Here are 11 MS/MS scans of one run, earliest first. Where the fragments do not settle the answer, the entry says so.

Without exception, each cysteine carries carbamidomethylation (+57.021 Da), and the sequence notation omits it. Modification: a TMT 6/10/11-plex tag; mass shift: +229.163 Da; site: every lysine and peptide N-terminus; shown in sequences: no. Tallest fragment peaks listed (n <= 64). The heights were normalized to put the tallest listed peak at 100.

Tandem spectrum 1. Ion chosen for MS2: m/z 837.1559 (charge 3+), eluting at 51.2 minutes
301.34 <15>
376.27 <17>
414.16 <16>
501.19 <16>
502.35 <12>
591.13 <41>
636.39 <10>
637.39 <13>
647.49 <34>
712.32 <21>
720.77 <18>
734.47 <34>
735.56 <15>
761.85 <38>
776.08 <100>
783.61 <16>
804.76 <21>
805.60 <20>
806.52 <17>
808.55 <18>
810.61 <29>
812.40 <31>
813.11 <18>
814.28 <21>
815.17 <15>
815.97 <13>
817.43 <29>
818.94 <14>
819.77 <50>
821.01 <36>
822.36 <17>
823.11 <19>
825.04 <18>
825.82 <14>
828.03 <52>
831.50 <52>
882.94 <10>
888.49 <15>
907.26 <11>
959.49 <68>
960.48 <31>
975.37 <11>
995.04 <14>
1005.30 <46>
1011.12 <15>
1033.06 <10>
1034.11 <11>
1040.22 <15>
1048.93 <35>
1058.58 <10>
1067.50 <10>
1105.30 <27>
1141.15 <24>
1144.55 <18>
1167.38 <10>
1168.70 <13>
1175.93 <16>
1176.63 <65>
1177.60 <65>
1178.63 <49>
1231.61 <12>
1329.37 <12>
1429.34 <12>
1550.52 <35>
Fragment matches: 376.27 y1 +K, 647.49 y4 +GTL, 734.47 y5 +S, 959.49 y7 +PQ, 814.28 y13 2+, 1005.30 y16 2+ +PQR, 1048.93 y17 2+ +S, 1105.30 y18 2+ +L, 301.34 b1 +A, 414.16 b2 +L, 501.19 b3 +S, 712.32 b11 2+, 776.08 b12 2+ +Q, 888.49 b14 2+ +PQ, 1011.12 b17 2+ +SGT, 1067.50 b18 2+ +L, 1058.58 b18-H2O 2+, 831.50 prec-H2O 3+, 735.56 y5 isotope
Rank 1: ALSPQRPLTTQQPQSGTLK 99%
PTMs: only the fixed ones
Molecular formula: C104[13C]8H191N29[15N]2O33
Theoretical neutral mass: 2508.4430 Da
Matched intensity: 36%
Order taken from the database: P4-R6, P7-Q11, P13-Q14, G16-T17

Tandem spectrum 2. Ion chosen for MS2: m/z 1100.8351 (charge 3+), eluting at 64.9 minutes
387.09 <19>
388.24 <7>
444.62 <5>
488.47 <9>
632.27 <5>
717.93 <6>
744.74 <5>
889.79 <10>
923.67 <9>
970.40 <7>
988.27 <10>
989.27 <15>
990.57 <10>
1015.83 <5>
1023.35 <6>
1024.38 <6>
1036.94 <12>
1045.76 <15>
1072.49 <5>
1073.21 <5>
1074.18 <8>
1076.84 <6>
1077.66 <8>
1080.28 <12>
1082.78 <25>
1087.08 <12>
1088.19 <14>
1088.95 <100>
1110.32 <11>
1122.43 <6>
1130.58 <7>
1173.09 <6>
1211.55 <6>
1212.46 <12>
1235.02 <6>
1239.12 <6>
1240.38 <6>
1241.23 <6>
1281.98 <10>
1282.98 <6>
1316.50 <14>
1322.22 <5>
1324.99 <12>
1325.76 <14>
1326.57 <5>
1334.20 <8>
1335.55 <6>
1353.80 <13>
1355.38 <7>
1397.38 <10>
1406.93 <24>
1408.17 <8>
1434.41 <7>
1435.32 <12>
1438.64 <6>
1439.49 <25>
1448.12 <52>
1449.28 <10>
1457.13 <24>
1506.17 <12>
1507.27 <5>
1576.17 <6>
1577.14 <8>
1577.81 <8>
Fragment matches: 387.09 y3 +PDR, 488.47 y4 +T, 632.27 y6 +GS, 1434.41 b10, 988.27 b16 2+, 1334.20 b23 2+, 1457.13 b26 2+ +GST, 1316.50 b9-NH3, 1397.38 b25-H2O 2+, 1448.12 b26-H2O 2+, 388.24 y3 isotope
Rank 1: YGSGQQCCYTAAGTQLLTSDSTSGSTPDR as its M+2 isotope 55%

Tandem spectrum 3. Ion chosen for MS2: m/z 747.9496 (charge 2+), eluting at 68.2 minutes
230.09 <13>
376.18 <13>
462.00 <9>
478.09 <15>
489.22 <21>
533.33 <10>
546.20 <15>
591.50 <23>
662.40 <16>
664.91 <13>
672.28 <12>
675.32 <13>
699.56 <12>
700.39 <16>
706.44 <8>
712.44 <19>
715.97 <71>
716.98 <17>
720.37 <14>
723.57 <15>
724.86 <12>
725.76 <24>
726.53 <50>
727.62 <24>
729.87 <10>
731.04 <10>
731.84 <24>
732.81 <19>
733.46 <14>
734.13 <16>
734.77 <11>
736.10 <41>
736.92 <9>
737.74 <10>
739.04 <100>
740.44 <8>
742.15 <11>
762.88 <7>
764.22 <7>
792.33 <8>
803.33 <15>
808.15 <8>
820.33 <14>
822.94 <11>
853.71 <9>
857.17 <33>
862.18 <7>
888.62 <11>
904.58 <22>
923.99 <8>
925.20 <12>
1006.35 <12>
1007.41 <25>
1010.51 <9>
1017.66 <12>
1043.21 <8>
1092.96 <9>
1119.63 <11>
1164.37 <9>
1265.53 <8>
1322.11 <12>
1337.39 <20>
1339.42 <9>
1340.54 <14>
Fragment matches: 376.18 y1 +K, 489.22 y2 +I, 546.20 y3 +G, 675.32 y4 +Q(+0.98), 803.33 y5 +Q, 904.58 y6 +T, 1017.66 y7 +I, 1164.37 y8 +F, 478.09 b2 +TF, 820.33 b5 +ITQ, 1006.35 b7 +Q(+0.98)G, 1119.63 b8 +I, 792.33 a5, 739.04 prec-H2O 2+
Rank 1: TFITQQ(+0.98)GIK 98%
PTMs: deamidation on Q6
Molecular formula: C63[13C]8H117N13[15N]2O19
Theoretical neutral mass: 1493.8859 Da
Matched intensity: 26%
Order taken from the database: none

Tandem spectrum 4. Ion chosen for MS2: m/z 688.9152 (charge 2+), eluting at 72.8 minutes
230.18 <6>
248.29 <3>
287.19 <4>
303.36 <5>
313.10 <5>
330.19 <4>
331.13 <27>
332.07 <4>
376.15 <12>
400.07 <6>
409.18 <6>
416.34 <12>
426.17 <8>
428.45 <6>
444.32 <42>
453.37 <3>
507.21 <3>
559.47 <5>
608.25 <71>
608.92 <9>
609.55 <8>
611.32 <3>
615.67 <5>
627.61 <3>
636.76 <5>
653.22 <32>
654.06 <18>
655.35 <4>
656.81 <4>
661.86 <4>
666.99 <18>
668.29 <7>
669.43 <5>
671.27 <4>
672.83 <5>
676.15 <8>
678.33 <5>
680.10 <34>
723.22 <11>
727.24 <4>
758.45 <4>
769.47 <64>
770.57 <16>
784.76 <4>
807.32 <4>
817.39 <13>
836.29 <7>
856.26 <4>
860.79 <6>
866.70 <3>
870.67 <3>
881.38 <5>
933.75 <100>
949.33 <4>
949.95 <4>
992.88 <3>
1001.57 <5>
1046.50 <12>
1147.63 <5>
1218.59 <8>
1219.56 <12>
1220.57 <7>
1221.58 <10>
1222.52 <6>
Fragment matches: 376.15 y1 +K, 507.21 y2 +M, 608.25 y3 +T, 723.22 y4 +D, 836.29 y5 +L, 933.75 y6 +P, 1046.50 y7 +L, 331.13 b1 +T, 444.32 b2 +L, 769.47 b5 +PLD, 1001.57 b7 +TM, 426.17 b2-H2O, 416.34 a2, 680.10 prec-H2O 2+, 770.57 b5 isotope
Rank 1: TLPLDTMK 99%
PTMs: only the fixed ones
Molecular formula: C56[13C]8H111N11[15N]2O17S
Theoretical neutral mass: 1375.8151 Da
Matched intensity: 57%
Order taken from the database: none

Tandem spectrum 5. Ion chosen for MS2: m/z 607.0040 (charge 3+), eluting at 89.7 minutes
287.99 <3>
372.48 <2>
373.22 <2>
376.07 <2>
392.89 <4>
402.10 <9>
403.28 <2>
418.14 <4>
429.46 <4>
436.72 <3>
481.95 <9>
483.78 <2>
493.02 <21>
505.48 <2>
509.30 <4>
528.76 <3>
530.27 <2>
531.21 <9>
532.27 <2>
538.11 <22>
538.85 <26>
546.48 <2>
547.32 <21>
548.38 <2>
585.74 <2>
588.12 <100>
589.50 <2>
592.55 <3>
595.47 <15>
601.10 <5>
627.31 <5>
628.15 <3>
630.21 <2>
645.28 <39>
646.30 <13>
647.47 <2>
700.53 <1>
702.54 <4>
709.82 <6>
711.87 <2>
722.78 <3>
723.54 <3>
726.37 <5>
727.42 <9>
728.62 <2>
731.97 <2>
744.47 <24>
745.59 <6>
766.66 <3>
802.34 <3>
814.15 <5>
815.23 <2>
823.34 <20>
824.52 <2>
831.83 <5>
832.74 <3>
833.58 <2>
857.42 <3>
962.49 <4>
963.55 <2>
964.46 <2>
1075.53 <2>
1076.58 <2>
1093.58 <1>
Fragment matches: 531.21 y4, 645.28 y5 +N, 744.47 y6 +V, 857.42 y7 +L, 429.46 y7 2+, 509.30 y8 2+ +C, 595.47 y10 2+ +TA, 802.34 b6, 962.49 b7 +C, 481.95 b7 2+, 1075.53 b8 +L, 538.11 b8 2+, 588.12 b9 2+ +V, 823.34 b13 2+, 627.31 y5-H2O, 726.37 y6-H2O, 727.42 y6-NH3, 402.10 a2 or b6 2+, 532.27 y4 isotope, 646.30 y5 isotope, 745.59 y6 isotope, 963.55 b7 isotope
Rank 1: VTSLTACLVNQN(+0.98)LR 60%; or VTSLTACLVNQ(+0.98)NLR 30%; or VTSLTACLVN(+0.98)QNLR 10%
Too few site-determining ions to place the modification firmly.

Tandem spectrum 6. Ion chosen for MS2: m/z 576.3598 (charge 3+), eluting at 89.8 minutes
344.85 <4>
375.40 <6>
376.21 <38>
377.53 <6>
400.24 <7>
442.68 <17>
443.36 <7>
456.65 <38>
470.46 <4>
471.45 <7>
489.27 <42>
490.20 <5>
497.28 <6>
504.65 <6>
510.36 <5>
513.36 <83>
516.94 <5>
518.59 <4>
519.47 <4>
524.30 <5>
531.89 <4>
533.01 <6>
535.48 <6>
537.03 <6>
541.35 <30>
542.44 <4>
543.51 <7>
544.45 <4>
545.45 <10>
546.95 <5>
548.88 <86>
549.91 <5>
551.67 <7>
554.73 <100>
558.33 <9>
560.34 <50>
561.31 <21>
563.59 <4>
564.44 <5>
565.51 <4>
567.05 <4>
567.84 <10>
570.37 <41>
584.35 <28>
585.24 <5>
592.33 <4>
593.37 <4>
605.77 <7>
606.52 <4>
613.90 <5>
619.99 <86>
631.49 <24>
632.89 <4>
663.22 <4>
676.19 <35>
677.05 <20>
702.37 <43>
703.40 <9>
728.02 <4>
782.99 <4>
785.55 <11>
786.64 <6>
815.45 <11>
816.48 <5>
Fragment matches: 376.21 y1 +K, 489.27 y2 +L, 560.34 y3 +A, 631.49 y4 +A, 815.45 y6 +LA, 456.65 b6 2+, 548.88 b8 2+ +LA, 584.35 b9 2+ +A, 619.99 b10 2+ +A, 676.19 b11 2+ +L, 513.36 b7 2+ or y8 2+, 702.37 b4 or y5, 570.37 prec-H2O 3+, 490.20 y2 isotope, 561.31 y3 isotope, 816.48 y6 isotope
Rank 1: SFTHPLLAAALK 99%
PTMs: only the fixed ones
Molecular formula: C76[13C]8H137N17[15N]2O19
Theoretical neutral mass: 1726.0547 Da
Matched intensity: 60%
Order taken from the database: S1-L6, L7-A8

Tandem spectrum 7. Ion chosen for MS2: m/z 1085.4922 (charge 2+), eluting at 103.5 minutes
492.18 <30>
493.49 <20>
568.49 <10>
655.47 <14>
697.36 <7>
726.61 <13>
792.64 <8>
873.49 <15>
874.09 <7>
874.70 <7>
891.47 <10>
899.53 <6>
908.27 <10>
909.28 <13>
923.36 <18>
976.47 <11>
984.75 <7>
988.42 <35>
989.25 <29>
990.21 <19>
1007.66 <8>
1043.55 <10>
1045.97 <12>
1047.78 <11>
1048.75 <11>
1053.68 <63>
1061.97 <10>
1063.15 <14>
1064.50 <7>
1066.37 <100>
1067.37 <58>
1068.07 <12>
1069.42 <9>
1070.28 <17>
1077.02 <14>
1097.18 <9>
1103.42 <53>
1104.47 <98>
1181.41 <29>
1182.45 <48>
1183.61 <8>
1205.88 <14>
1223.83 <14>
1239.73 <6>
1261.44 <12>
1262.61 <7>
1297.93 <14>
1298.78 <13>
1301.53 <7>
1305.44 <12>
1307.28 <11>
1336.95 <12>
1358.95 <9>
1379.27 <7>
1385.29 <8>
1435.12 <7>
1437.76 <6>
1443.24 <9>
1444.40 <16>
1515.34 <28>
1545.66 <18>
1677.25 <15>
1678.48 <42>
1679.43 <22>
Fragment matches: 697.36 y5, 909.28 y7 +PN(+0.98), 1067.37 y9 +SA, 1182.45 y10 +D, 1444.40 y12 +FD, 1515.34 y13 +A, 1678.48 y14 +Y, 492.18 b2 +FD, 655.47 b3 +Y, 873.49 b5 +AF, 988.42 b6 +D, 1103.42 b7 +D, 1261.44 b9 +SA, 1183.61 y10 isotope, 1262.61 b9 isotope, 1679.43 y14 isotope
Rank 1: FDYAFDDSAPN(+0.98)EMVYR 75%; or FDYAFDDSAPNEMVYR as its M+1 isotope 10%
The 1 Da shift has two readings: isotope or deamidation.

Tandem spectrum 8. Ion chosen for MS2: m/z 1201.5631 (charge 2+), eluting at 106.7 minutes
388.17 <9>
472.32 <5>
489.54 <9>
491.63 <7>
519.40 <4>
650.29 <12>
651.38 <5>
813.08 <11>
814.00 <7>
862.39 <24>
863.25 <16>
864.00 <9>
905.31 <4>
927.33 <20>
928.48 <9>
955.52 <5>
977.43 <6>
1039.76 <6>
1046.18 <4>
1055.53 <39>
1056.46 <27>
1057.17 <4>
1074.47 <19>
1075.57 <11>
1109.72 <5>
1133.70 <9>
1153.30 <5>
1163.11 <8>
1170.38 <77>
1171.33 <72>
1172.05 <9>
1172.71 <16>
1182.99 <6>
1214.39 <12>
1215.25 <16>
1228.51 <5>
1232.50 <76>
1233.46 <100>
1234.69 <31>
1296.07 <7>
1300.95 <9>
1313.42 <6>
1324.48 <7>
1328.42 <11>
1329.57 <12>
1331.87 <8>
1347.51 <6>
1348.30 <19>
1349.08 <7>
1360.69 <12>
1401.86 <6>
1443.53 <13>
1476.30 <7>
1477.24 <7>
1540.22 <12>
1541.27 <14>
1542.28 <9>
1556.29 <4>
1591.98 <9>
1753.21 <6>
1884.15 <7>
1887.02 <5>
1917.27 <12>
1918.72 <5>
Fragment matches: 862.39 y8, 977.43 y9 +D, 1074.47 y10 +P, 1232.50 y12 +GT, 1347.51 y13 +N(+0.98), 388.17 b2 +AS, 519.40 b3 +M, 650.29 b4 +M, 813.08 b5 +Y, 1055.53 b7 +LE, 1170.38 b8 +N(+0.98), 1328.42 b10 +GT, 1214.39 y12-H2O, 1329.57 y13-H2O, 1153.30 b8-NH3, 651.38 b4 isotope, 814.00 b5 isotope, 863.25 y8 isotope, 1056.46 b7 isotope, 1075.57 y10 isotope, 1171.33 b8 isotope
Rank 1: ASMMYLEN(+0.98)GTPDTAAMALER 98%
PTMs: deamidation on N8
Molecular formula: C98[13C]4H165N24[15N]O35S3
Theoretical neutral mass: 2401.1167 Da
Matched intensity: 49%
Order taken from the database: A1-S2, L6-E7, G9-T10, T13-R20

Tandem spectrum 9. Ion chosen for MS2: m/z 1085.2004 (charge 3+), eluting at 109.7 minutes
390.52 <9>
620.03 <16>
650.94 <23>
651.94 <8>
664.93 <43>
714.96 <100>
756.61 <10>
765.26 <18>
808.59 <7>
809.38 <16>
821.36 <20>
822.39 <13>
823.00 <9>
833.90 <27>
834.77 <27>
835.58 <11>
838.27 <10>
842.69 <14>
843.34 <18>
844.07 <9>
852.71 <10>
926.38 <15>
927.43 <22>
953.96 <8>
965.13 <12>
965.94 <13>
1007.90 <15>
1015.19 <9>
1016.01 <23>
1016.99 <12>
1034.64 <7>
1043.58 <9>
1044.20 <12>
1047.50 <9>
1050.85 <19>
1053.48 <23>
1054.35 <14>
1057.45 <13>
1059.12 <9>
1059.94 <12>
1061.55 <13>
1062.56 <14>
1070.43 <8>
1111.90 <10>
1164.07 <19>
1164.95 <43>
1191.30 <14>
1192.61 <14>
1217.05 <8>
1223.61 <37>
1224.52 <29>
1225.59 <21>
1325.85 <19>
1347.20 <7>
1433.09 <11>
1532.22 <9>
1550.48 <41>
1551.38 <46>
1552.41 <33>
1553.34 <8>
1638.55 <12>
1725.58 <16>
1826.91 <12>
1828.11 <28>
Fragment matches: no assignments
Rank 1: no confident match

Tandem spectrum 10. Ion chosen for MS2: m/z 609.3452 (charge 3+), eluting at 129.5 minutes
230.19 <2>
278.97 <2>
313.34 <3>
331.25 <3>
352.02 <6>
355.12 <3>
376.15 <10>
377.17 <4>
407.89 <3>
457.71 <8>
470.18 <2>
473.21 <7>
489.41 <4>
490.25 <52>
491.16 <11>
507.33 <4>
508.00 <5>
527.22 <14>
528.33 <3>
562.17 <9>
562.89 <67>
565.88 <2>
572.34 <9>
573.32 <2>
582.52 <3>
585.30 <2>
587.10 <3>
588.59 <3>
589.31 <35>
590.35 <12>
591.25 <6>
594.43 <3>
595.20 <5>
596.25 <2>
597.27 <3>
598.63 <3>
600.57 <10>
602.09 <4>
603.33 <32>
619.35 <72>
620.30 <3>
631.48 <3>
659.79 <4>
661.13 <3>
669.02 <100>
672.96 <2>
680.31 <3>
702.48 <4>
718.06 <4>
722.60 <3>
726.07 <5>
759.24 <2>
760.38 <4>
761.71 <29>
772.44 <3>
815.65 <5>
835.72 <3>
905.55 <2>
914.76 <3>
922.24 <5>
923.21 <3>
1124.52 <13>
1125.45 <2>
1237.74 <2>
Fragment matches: 376.15 y1 +K, 490.25 y2 +N, 589.31 y3 +V, 702.48 y4 +I, 527.22 b7 2+, 1124.52 b8 +A, 562.89 b8 2+, 619.35 b9 2+ +I, 669.02 b10 2+ +V, 473.21 y2-NH3, 572.34 y3-NH3, 659.79 b10-H2O 2+, 603.33 prec-H2O 3+, 491.16 y2 isotope, 573.32 y3-NH3 isotope, 590.35 y3 isotope, 1125.45 b8 isotope
Rank 1: N(+0.98)LVDSYMAIVNK 80%

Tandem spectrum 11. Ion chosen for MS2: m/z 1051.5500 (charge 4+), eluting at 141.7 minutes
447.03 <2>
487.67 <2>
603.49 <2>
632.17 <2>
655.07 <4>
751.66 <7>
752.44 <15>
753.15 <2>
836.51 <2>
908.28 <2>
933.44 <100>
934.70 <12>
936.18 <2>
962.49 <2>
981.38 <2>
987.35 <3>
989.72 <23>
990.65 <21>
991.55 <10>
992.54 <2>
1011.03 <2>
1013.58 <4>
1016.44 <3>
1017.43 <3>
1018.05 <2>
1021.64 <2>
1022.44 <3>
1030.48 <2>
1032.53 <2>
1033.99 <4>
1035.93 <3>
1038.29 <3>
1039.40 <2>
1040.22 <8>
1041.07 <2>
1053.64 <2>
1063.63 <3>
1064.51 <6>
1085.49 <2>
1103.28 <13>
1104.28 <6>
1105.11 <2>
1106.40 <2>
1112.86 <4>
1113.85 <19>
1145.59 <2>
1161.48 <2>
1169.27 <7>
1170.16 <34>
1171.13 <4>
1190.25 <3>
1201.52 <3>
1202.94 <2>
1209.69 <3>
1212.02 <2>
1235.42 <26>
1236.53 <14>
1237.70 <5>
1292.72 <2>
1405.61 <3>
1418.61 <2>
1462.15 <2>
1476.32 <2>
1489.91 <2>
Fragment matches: 655.07 y12 2+, 1405.61 y13 +P, 933.44 y18 2+, 989.72 y19 2+ +I, 1021.64 b7, 1235.42 b9 +TL, 1236.53 b9 isotope
Rank 1: SNALYQDTLPEEDTDGFVIPPPAPPPPPGSAQAGVAK as its M+1 isotope 80%; or SN(+0.98)ALYQDTLPEEDTDGFVIPPPAPPPPPGSAQAGVAK 5%
The 1 Da shift has two readings: isotope or deamidation.

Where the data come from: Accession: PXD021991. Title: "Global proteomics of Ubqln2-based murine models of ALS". The study covers Homo sapiens and Mus musculus. Sample conditions: material: hippocampus; tmt channels: Ubqln2 knockout and wild type littermates mixed; method: TMT10-plex SPS-MS3, Orbitrap Fusion; fraction: 1. Proteolytic enzyme: trypsin. The experiment used CID for fragmentation. Fragments were measured at unit resolution, so match them within 0.5 m/z.